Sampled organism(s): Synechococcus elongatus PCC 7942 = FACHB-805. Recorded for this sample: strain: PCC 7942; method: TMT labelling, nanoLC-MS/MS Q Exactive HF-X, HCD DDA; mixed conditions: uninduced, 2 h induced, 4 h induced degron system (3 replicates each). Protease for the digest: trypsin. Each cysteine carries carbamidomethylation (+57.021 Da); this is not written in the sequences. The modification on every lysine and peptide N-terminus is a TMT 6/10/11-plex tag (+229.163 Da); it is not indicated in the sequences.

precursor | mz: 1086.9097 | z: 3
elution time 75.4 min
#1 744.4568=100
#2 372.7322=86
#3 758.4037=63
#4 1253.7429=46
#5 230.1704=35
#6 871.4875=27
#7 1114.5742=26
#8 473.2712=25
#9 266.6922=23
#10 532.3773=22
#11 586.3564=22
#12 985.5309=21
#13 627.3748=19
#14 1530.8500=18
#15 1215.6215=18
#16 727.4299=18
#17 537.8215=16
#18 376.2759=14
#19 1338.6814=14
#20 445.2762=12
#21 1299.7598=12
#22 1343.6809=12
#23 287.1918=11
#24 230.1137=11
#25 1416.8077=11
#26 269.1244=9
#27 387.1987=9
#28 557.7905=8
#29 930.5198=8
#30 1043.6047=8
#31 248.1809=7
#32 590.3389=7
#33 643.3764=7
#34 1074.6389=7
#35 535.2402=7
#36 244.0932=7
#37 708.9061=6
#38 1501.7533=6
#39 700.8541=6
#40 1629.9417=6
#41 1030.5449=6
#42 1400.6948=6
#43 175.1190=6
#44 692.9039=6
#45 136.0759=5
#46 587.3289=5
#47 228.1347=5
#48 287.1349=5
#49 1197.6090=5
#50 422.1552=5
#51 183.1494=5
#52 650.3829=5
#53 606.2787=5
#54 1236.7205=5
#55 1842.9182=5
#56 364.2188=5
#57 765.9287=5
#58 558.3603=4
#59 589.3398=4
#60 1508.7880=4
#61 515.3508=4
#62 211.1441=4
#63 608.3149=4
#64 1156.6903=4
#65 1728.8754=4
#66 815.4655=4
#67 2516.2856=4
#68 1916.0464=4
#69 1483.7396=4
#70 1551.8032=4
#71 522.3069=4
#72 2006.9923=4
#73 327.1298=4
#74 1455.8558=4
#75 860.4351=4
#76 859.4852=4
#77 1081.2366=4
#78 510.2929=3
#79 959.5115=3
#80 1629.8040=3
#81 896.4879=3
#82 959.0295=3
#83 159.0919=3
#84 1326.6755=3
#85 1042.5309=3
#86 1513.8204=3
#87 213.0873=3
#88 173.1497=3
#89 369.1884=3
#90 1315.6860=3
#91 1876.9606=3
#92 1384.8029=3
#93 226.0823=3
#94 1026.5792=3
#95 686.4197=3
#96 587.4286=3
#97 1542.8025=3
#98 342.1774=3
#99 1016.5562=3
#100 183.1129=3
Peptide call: GWIGDINETQGTQVNYPILADPDRK
Chance of being right: 0.99
Modifications: only the fixed ones
Chemical formula: C139[13C]8H230N36[15N]2O45
Calculated mass: 3257.7086 Da
Mass error: -0.4 ppm
Cleavages seen: 23 of 24
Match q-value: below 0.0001
Peak identities: 136.0759: immonium Y; 159.0919: immonium W; 183.1494: internal PI-CO; 211.1441: internal PI; 213.0873: internal DP; 226.0823: internal NE-H2O; 228.1347: internal IN; 230.1137: internal TQ; 230.1704: tag ion; 244.0932: internal NE; 266.6922: y2++; 269.1244: internal TQG-H2O; 287.1349: internal TQG; 287.1918: b1; 342.1774: internal QVN; 364.2188: y4-NH3++; 369.1884: internal PDR; 372.7322: y4++; 376.2759: y1; 445.2762: a2; 473.2712: b2; 510.2929: internal PILAD; 515.3508: y2-NH3; 522.3069: y7++; 532.3773: y2; 558.3603: a3; 586.3564: b3; 627.3748: y9++; 643.3764: b4; 708.9061: y10++; 727.4299: y4-NH3; 744.4568: y4; 758.4037: b5; 765.9287: y11++; 815.4655: y12++; 859.4852: y5; 871.4875: b6; 930.5198: y6; 985.5309: b7; 1026.5792: y7-NH3; 1043.6047: y7; 1081.2366: precursor-NH3+++; 1114.5742: b8; 1156.6903: y8; 1197.6090: b9-H2O; 1215.6215: b9; 1236.7205: y9-NH3; 1253.7429: y9; 1315.6860: a10; 1343.6809: b10; 1400.6948: b11; 1416.8077: y10; 1483.7396: b12-H2O; 1501.7533: b12; 1513.8204: y11-NH3; 1530.8500: y11; 1629.8040: b13; 1728.8754: b14; 1842.9182: b15; 1916.0464: y15